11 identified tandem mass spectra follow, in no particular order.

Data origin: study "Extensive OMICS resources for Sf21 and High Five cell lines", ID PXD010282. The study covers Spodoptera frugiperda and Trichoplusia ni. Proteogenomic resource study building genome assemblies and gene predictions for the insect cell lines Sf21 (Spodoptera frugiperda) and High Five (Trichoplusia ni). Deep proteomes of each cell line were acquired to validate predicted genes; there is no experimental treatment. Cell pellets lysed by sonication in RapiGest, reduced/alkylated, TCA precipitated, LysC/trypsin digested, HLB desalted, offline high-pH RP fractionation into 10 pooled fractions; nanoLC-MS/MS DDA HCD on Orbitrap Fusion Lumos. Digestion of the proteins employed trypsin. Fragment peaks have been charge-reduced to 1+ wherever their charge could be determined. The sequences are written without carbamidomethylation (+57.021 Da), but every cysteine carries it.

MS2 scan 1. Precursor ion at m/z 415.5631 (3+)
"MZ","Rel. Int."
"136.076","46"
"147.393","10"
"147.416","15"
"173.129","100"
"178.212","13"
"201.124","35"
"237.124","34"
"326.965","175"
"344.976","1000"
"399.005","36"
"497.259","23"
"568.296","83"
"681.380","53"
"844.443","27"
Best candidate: SLVTYLAANHR
Reliability: almost certain, 99%
Elemental formula: C55H89N17O16 | Calculated monoisotopic mass: 1243.6673 Da | Matched intensity: 22% | Backbone bonds with an ion: 5 of 10 | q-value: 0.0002
Fragment assignments: 136.076 (immonium Y), 173.129 (a2), 201.124 (b2), 497.259 (y4), 568.296 (y5), 681.380 (y6), 844.443 (y7)

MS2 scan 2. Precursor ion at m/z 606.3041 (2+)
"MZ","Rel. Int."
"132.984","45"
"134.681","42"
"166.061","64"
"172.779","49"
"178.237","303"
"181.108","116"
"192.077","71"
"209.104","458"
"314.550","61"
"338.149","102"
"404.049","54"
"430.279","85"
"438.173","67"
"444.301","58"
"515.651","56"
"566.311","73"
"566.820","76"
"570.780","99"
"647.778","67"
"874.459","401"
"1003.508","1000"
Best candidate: AHESDLEALAR
Reliability: highly likely, 90%
Elemental formula: C50H82N16O19 | Calculated monoisotopic mass: 1210.5942 Da | Matched intensity: 68% | Backbone bonds with an ion: 4 of 10 | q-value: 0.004
Fragment assignments: 181.108 (a2), 209.104 (b2), 338.149 (b3), 430.279 (y4), 570.780 (y10(2+)), 874.459 (y8), 1003.508 (y9)

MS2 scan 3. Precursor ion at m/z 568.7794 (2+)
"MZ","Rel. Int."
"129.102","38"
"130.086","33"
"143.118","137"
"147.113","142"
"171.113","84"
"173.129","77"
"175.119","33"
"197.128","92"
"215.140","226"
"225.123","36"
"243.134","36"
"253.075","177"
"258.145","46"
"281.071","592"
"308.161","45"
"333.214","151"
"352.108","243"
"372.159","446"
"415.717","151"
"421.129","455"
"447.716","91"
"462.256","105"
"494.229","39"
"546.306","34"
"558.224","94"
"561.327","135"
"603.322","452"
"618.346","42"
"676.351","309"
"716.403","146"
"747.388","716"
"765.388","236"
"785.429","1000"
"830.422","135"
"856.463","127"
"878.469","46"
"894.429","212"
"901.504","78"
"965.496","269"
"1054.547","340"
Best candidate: ELM[+15.9949]ADVESVK
Reliability: almost certain, 99%
Elemental formula: C47H81N11O19S | Calculated monoisotopic mass: 1135.5431 Da | Matched intensity: 39% | Backbone bonds with an ion: 7 of 9 | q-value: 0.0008
Fragment assignments: 129.102 (y1-H2O), 130.086 (y1-NH3), 147.113 (y1), 215.140 (a2), 225.123 (b2-H2O), 243.134 (b2), 333.214 (y3), 372.159 (b3-H2O), 415.717 (y8-CH4SO(2+)), 447.716 (y8(2+)), 462.256 (y4), 558.224 (b5-H2O), 561.327 (y5), 676.351 (y6), 747.388 (y7), 830.422 (y8-CH4SO), 894.429 (y8)

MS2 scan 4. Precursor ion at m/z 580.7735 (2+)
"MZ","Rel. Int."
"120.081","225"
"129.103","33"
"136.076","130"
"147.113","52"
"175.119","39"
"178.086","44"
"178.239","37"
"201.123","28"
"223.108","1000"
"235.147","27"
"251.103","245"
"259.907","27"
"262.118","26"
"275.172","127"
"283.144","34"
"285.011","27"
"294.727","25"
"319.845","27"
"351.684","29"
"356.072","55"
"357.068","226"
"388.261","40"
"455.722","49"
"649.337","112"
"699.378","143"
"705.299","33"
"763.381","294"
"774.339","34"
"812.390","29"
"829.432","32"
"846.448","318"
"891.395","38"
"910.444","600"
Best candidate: SYFNNM[+15.9949]LGAK
Reliability: almost certain, 99%
Elemental formula: C51H77N13O16S | Calculated monoisotopic mass: 1159.5332 Da | Matched intensity: 82% | Backbone bonds with an ion: 6 of 9 | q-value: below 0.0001
Fragment assignments: 120.081 (immonium F), 129.103 (y1-H2O), 136.076 (immonium Y), 147.113 (y1), 201.123 (y2-NH3), 223.108 (a2), 251.103 (b2), 262.118 (int(FN)), 275.172 (y3), 388.261 (y4), 455.722 (y8(2+)), 649.337 (y6), 699.378 (y7-CH4SO), 763.381 (y7), 846.448 (y8-CH4SO), 910.444 (y8)

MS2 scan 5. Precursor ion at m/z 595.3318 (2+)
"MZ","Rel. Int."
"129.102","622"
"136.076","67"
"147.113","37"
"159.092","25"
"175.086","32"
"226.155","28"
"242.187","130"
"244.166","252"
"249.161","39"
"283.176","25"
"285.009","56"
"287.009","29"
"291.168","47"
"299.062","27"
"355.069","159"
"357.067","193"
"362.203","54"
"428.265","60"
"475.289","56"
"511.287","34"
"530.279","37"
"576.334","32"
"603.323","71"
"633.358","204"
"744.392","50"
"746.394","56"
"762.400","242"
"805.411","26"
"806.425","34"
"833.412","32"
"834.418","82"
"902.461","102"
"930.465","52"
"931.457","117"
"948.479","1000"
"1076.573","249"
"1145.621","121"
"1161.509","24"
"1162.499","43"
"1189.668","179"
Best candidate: LKWEGTLAGSK
Reliability: almost certain, 99%
Elemental formula: C54H88N14O16 | Calculated monoisotopic mass: 1188.6503 Da | Matched intensity: 64% | Backbone bonds with an ion: 9 of 10 | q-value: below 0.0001
Fragment assignments: 129.102 (y1-H2O), 147.113 (y1), 159.092 (immonium W), 242.187 (b2), 291.168 (y3), 362.203 (y4), 428.265 (b3), 475.289 (y5), 530.279 (y10-NH3(2+)), 576.334 (y6), 633.358 (y7), 744.392 (y8-H2O), 762.400 (y8), 930.465 (y9-H2O), 931.457 (y9-NH3), 948.479 (y9), 1076.573 (y10)

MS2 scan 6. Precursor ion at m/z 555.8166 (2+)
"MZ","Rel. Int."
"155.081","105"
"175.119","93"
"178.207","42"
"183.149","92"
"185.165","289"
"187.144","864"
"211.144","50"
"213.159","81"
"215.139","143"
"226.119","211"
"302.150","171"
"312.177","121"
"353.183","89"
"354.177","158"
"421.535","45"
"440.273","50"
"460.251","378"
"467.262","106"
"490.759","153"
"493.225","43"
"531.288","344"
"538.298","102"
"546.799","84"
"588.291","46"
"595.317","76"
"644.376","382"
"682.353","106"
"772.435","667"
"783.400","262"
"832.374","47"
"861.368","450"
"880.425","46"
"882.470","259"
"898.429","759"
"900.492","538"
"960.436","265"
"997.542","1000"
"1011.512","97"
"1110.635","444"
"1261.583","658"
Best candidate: LPQQLAPSTR
Reliability: almost certain, 99%
Elemental formula: C48H83N15O15 | Calculated monoisotopic mass: 1109.6193 Da | Matched intensity: 46% | Backbone bonds with an ion: 7 of 9 | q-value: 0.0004
Fragment assignments: 175.119 (y1), 183.149 (a2), 211.144 (b2), 226.119 (int(PQ)), 354.177 (int(PQQ)), 460.251 (y4), 467.262 (b4), 490.759 (y9-NH3(2+)), 531.288 (y5), 538.298 (int(PQQLA)), 644.376 (y6), 772.435 (y7), 882.470 (y8-H2O), 900.492 (y8), 997.542 (y9)

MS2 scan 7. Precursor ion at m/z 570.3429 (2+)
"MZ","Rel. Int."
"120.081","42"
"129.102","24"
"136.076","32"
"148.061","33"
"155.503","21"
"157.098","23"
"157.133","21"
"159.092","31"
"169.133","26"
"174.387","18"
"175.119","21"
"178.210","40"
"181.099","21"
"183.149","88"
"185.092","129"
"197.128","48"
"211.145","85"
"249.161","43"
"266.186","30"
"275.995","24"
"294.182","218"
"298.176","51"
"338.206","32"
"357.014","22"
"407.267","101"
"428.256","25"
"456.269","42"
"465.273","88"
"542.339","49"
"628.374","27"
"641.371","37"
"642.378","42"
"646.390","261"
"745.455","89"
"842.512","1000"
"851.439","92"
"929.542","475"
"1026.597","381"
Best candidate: IPSPVGTLLSR
Reliability: almost certain, 99%
Elemental formula: C51H90N14O15 | Calculated monoisotopic mass: 1138.6710 Da | Matched intensity: 75% | Backbone bonds with an ion: 6 of 10 | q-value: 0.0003
Fragment assignments: 129.102 (int(VG-CO)), 157.098 (int(VG)), 169.133 (int(PV-CO)), 175.119 (y1), 183.149 (a2), 185.092 (int(PS)), 197.128 (int(PV)), 211.145 (b2), 298.176 (b3), 456.269 (y9-H2O(2+)), 465.273 (y9(2+)), 628.374 (y6-H2O), 646.390 (y6), 745.455 (y7), 842.512 (y8), 929.542 (y9), 1026.597 (y10)

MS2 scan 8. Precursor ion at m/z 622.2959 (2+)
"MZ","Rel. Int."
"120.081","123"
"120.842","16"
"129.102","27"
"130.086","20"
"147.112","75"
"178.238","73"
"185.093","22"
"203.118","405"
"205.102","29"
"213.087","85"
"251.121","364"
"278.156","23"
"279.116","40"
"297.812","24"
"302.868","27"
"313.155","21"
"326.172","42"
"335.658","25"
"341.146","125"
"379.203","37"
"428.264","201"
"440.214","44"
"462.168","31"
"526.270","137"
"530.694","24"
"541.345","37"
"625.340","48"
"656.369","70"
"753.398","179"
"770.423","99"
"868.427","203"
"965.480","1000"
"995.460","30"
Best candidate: FMPDQVFTMK
Reliability: almost certain, 99%
Elemental formula: C57H86N12O15S2 | Calculated monoisotopic mass: 1242.5777 Da | Matched intensity: 69% | Backbone bonds with an ion: 8 of 9 | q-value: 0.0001
Fragment assignments: 120.081 (immonium F), 129.102 (y1-H2O), 130.086 (y1-NH3), 147.112 (y1), 185.093 (int(PD-CO)), 213.087 (int(PD)), 251.121 (a2), 278.156 (y2), 279.116 (b2), 341.146 (int(PDQ)), 379.203 (y3), 440.214 (int(PDQV)), 526.270 (y4), 625.340 (y5), 753.398 (y6), 868.427 (y7), 965.480 (y8)

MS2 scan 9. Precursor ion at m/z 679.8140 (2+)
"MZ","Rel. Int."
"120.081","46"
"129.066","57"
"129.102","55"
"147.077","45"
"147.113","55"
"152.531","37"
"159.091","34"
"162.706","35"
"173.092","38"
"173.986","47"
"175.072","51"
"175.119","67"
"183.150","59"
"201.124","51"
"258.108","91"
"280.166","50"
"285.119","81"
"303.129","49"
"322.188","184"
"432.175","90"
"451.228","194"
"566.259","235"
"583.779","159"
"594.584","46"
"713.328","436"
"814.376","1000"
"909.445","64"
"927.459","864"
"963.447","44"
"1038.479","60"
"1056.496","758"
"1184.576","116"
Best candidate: SSQELTFDEFR
Reliability: almost certain, 99%
Elemental formula: C59H87N15O22 | Calculated monoisotopic mass: 1357.6150 Da | Matched intensity: 88% | Backbone bonds with an ion: 9 of 10 | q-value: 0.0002
Fragment assignments: 120.081 (immonium F), 147.077 (a2), 175.072 (b2), 175.119 (y1), 258.108 (int(QE)), 285.119 (b3-H2O), 303.129 (b3), 322.188 (y2), 432.175 (b4), 451.228 (y3), 566.259 (y4), 583.779 (y9-H2O(2+)), 713.328 (y5), 814.376 (y6), 909.445 (y7-H2O), 927.459 (y7), 1038.479 (y8-H2O), 1056.496 (y8), 1184.576 (y9)

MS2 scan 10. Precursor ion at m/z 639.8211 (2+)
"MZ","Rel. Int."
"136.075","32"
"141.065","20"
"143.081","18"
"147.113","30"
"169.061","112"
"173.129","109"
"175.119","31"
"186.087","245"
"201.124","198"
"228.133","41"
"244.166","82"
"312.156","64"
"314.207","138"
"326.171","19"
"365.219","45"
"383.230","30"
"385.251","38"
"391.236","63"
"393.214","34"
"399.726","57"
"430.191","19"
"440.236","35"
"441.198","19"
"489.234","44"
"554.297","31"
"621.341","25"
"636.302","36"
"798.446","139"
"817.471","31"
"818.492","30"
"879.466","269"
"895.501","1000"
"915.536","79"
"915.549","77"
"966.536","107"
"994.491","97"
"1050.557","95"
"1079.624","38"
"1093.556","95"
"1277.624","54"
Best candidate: GQVDPDLYFPK
Reliability: almost certain, 99%
Elemental formula: C60H87N13O18 | Calculated monoisotopic mass: 1277.6292 Da | Matched intensity: 34% | Backbone bonds with an ion: 7 of 10 | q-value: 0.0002
Fragment assignments: 136.075 (immonium Y), 147.113 (y1), 169.061 (b2-NH3), 186.087 (b2), 244.166 (y2), 312.156 (int(VDP)), 326.171 (int(PDL)), 391.236 (y3), 440.236 (y7(2+)), 441.198 (int(DPDL)), 489.234 (y8-NH3(2+)), 554.297 (y4), 636.302 (int(PDLYF)), 879.466 (y7), 994.491 (y8), 1093.556 (y9)

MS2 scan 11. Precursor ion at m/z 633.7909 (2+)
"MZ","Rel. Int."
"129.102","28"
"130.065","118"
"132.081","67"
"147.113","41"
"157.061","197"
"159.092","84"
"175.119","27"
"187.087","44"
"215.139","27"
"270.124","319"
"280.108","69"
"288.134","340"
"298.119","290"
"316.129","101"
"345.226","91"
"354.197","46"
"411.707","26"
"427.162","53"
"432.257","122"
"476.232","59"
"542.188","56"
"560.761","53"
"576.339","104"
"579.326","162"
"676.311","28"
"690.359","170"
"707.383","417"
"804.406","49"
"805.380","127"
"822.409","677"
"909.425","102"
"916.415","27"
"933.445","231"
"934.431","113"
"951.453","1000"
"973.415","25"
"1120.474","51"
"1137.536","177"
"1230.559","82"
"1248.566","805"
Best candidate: EWEDQFREK
Reliability: almost certain, 99%
Elemental formula: C56H79N15O19 | Calculated monoisotopic mass: 1265.5677 Da | Matched intensity: 68% | Backbone bonds with an ion: 7 of 8 | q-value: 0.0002
Fragment assignments: 129.102 (y1-H2O), 147.113 (y1), 159.092 (immonium W), 288.134 (a2), 298.119 (b2-H2O), 316.129 (b2), 354.197 (y5(2+)), 411.707 (y6(2+)), 427.162 (b3-H2O), 432.257 (y3), 476.232 (y7(2+)), 542.188 (b4-H2O), 560.761 (y8-NH3(2+)), 579.326 (y4), 690.359 (y5-NH3), 707.383 (y5), 804.406 (y6-H2O), 805.380 (y6-NH3), 822.409 (y6), 933.445 (y7-H2O), 934.431 (y7-NH3), 951.453 (y7), 973.415 (b7-H2O), 1120.474 (b8), 1137.536 (y8)